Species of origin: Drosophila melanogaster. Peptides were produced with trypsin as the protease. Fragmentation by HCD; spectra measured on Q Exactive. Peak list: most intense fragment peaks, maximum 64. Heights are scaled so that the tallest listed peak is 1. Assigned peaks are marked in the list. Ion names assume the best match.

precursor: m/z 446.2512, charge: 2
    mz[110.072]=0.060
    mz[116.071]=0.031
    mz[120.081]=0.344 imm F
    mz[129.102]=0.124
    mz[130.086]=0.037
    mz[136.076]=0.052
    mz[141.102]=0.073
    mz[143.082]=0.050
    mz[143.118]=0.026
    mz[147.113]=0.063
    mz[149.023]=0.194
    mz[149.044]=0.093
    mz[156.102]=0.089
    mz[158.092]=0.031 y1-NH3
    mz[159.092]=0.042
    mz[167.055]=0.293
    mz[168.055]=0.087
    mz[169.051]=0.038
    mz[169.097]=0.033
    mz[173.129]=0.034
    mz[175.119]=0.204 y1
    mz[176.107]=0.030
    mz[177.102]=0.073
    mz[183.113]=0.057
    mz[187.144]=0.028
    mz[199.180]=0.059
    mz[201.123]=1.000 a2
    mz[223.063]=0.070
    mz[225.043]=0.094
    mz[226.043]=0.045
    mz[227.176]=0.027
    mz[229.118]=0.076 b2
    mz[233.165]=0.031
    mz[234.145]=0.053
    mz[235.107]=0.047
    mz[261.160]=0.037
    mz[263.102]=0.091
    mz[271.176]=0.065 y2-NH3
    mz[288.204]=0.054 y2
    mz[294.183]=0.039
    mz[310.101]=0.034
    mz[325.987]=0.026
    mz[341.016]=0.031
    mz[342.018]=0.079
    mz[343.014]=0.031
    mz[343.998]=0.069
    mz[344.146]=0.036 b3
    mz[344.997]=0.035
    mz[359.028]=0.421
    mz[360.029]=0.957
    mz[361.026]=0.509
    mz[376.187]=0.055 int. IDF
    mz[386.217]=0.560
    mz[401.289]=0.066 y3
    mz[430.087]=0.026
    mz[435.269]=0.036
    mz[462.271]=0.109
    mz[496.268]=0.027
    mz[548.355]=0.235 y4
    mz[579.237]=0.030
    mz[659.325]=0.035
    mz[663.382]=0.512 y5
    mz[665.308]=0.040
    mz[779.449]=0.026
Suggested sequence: DIDFLIR
How sure: confident, 98%
Runners-up: none
Modifications: none | Chemical formula: C41H66N10O12 | Calculated mass: 890.4862 Da | Matched intensity: 34% | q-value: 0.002